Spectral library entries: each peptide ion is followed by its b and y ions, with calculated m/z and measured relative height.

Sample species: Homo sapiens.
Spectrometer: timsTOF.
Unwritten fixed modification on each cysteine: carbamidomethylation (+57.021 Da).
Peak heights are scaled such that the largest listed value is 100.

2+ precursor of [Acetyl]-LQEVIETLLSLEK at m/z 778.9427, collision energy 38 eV
```
1401.784 | 30 y12
1273.725 | 22 y11
1144.682 | 31 y10
1045.614 | 40 y9
932.530 | 100 y8
855.446 | 31 b7
803.487 | 17 y7
754.398 | 50 b6
702.440 | 32 y6
625.356 | 34 b5
589.356 | 47 y5
512.271 | 64 b4
476.271 | 45 y4
413.203 | 49 b3
389.239 | 39 y3
284.160 | 79 b2
276.155 | 41 y2
```

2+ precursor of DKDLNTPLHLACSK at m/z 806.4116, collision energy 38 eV
```
1253.667 | 70 y11
1140.583 | 37 y10
1034.526 | 100 b9
1026.540 | 25 y9
925.492 | 71 y8
828.440 | 56 y7
784.384 | 41 b7
715.356 | 56 y6
687.331 | 67 b6
586.283 | 92 b5
578.297 | 65 y5
472.240 | 76 b4
465.213 | 86 y4
359.156 | 58 b3
244.129 | 94 b2
```

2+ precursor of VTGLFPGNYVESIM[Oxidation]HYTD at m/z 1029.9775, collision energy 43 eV
```
1541.658 | 76 y13
1387.583 | 47 y11
1177.589 | 52 b11
1110.477 | 67 y9
1048.546 | 40 b10
1011.409 | 41 y8
949.478 | 80 b9
882.366 | 54 y7
786.414 | 35 b8
682.250 | 97 y5
518.297 | 59 b5
371.229 | 71 b4
258.145 | 100 b3
```

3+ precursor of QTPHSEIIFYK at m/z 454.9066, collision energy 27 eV
```
899.487 | 52 y7
812.455 | 29 y6
793.384 | 74 b7
683.413 | 35 y5
608.803 | 83 b10^2
570.329 | 35 y4
567.303 | 100 y9^2
551.257 | 48 b5
518.777 | 98 y8^2
464.225 | 67 b4
457.245 | 67 y3
310.176 | 45 y2
```

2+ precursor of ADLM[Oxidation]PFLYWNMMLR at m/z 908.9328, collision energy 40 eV
```
1370.675 | 31 y10
1273.622 | 27 y9
1267.582 | 20 b10
1153.539 | 16 b9
1126.554 | 10 y8
1013.470 | 39 y7
967.459 | 27 b8
850.406 | 22 y6
804.396 | 27 b7
691.312 | 16 b6
664.327 | 16 y5
550.284 | 12 y4
544.244 | 29 b5
447.191 | 100 b4
419.243 | 31 y3
300.155 | 63 b3
```

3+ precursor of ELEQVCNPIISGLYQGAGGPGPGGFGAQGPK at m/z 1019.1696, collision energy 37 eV
```
1616.799 | 16 b14
1602.766 | 4 y18
1453.736 | 9 b13
1439.703 | 16 y17
1407.187 | 18 y29^2
1342.666 | 7 y28^2
1340.651 | 9 b12
1311.644 | 10 y16
1283.630 | 9 b11
1278.637 | 7 y27^2
1254.623 | 7 y15
1229.103 | 7 y26^2
1196.598 | 15 b10
1183.585 | 30 y14
1149.087 | 11 y25^2
1126.564 | 33 y13
1092.066 | 17 y24^2
1083.514 | 26 b9
1069.542 | 37 y12
1043.539 | 17 y23^2
986.997 | 17 y22^2
972.490 | 10 y11
970.430 | 7 b8
930.455 | 52 y21^2
915.468 | 25 y10
886.939 | 21 y20^2
873.377 | 34 b7
858.429 | 13 y19^2
818.416 | 6 y9
801.887 | 46 y18^2
761.394 | 32 y8
759.334 | 23 b6
720.355 | 32 y17^2
704.373 | 10 y7
656.326 | 44 y16^2
627.815 | 12 y15^2
599.304 | 50 b5
592.296 | 81 y14^2
563.786 | 42 y13^2
557.304 | 30 y6
535.275 | 100 y12^2
500.283 | 9 y5
500.235 | 28 b4
486.749 | 23 y11^2
458.238 | 10 y10^2
429.246 | 30 y4
372.177 | 8 b3
301.187 | 27 y3
244.166 | 10 y2
```

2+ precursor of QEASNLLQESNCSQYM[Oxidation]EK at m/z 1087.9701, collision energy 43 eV
```
1419.552 | 100 y11
1162.450 | 74 y9
961.375 | 64 y7
884.447 | 76 b8
801.345 | 76 y6
756.389 | 64 b7
643.305 | 52 b6
586.254 | 94 y4
530.221 | 72 b5
423.191 | 68 y3
```

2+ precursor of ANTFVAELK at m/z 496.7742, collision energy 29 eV
```
921.504 | 21 y8
807.461 | 53 y7
706.413 | 47 y6
559.345 | 100 y5
533.272 | 12 b5
460.277 | 82 y4
434.203 | 25 b4
389.239 | 35 y3
287.135 | 37 b3
260.197 | 61 y2
```

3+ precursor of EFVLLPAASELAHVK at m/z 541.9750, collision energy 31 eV
```
1022.563 | 30 y10
925.510 | 48 y9
854.473 | 100 y8
783.436 | 62 y7
739.406 | 26 b14^2
696.404 | 38 y6
602.355 | 62 b5
568.327 | 38 y11^2
567.361 | 72 y5
511.785 | 88 y10^2
489.271 | 39 b4
454.277 | 61 y4
383.240 | 50 y3
376.187 | 53 b3
```

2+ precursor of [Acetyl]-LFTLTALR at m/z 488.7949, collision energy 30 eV
```
821.488 | 24 y7
674.420 | 100 y6
573.372 | 30 y5
460.288 | 94 y4
404.218 | 57 b3
359.240 | 37 y3
```